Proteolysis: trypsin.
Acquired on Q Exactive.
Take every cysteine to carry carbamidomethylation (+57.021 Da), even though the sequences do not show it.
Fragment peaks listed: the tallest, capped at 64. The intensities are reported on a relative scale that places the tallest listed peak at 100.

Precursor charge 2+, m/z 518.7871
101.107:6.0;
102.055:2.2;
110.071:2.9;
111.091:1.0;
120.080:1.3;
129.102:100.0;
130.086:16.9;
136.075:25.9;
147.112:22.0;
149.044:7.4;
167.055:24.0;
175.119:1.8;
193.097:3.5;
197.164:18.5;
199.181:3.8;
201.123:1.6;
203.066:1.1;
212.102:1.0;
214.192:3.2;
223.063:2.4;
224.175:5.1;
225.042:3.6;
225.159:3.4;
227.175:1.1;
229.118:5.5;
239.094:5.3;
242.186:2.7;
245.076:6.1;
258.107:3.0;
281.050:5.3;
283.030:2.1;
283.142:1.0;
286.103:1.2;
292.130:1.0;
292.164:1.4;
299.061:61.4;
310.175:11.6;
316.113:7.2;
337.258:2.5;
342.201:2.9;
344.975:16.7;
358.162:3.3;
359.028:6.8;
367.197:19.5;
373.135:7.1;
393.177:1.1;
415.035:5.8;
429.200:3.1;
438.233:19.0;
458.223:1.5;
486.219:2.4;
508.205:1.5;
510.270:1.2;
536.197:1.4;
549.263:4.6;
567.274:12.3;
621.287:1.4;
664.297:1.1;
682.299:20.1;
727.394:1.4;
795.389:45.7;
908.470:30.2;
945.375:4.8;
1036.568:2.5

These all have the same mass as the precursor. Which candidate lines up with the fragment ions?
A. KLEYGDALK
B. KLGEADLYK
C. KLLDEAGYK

Best fit: C
The b and y ions that match come to 4 for A, 6 for B and 10 for C.

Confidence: confident, 99%
Explained peaks: y1-H2O = 129.102 | y7 = 795.389 | y8 = 908.470 | Y immonium = 136.075 | y1 = 147.112 | y6 = 682.299 | y3 = 367.197 | y4 = 438.233 | y1-NH3 = 130.086 | y5 = 567.274 | y2 = 310.175 | internal DEA = 316.113 | internal DEAG = 373.135 | internal DE = 245.076 | a1 = 101.107 | internal LD = 229.118 | b2-H2O = 224.175 | y5-H2O = 549.263 | internal LL-CO = 199.181 | b2-NH3 = 225.159 | internal LDE = 358.162 | a2 = 214.192 | internal LDEA = 429.200 | internal EAG = 258.107 | internal LLD = 342.201 | b2 = 242.186 | parent = 1036.568 | b3-H2O = 337.258 | E immonium = 102.055 | internal LD-CO = 201.123 | y2-H2O = 292.164 | b7 = 727.394 | parent-NH3^2 = 510.270 | y6-H2O = 664.297 | internal LL = 227.175 | internal AGY = 292.130